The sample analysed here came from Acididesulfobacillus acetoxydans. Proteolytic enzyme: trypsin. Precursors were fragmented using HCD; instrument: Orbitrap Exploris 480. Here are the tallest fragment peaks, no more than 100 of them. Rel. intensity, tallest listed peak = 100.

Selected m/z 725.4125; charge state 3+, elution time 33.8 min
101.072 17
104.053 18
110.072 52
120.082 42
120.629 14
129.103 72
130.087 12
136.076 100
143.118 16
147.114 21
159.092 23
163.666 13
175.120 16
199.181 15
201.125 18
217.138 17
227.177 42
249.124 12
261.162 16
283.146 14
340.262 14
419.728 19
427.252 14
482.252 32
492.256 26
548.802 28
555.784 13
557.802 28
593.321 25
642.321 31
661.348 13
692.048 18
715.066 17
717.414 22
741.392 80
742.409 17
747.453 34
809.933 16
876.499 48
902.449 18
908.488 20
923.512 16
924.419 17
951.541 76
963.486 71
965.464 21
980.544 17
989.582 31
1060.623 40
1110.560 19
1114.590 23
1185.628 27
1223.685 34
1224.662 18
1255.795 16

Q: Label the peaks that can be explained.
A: 147.114 (y1+ +K); 747.453 (y6+); 876.499 (y7+ +E); 989.582 (y8+ +L); 1060.623 (y9+ +A); 1223.685 (y10+ +Y); 717.414 (y12++ +PL); 642.321 (b5+); 741.392 (b6+ +V); 419.728 (b7++ +P); 951.541 (b8+ +L); 1114.590 (b9+ +Y); 557.802 (b9++); 1185.628 (b10+ +A); 593.321 (b10++); 129.103 (y1-H2O+); 130.087 (y1-NH3+); 548.802 (b9-H2O++); 120.082 (F immonium); 136.076 (Y immonium)

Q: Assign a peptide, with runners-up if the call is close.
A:
* LRENEVPLYALESFRPLK - 99%

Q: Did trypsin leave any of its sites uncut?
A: Missed after R2; count 1.